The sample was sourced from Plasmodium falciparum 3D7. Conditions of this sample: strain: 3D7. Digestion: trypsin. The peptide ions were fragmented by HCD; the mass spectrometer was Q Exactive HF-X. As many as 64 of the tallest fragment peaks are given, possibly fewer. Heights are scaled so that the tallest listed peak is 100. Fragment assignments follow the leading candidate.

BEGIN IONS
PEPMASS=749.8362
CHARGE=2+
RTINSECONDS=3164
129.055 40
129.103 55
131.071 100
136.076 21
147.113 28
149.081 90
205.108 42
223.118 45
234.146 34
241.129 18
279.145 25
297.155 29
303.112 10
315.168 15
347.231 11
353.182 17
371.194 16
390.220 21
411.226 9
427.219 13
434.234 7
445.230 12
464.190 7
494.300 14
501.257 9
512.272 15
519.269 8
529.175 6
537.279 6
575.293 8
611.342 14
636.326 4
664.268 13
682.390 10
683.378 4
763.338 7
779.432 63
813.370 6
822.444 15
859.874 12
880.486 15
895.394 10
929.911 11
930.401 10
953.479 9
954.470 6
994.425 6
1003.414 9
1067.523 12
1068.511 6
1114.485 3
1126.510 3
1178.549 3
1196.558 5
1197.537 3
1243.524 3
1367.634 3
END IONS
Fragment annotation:
ion	m/z
y1-H2O	129.103
y1	147.113
y2	234.146
b3	303.112
y3	347.231
y4	494.300
b5-NH3	529.175
y7	822.444
y8	953.479
y9	1067.523
y10-H2O	1178.549
y10	1196.558
y12	1367.634
Interpretation: MGNENMNDVFISK [99%]
Modified residues: none; Elemental formula: C62H99N17O22S2; Bond coverage: 9 of 12; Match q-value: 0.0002; Source protein: Protein DOP1 homolog PFC0245c (PFC0245c, O97239); Protein positions: 515-527; Neutral mass: 1497.658 Da; Order taken from the database: G2-N3, N7-V9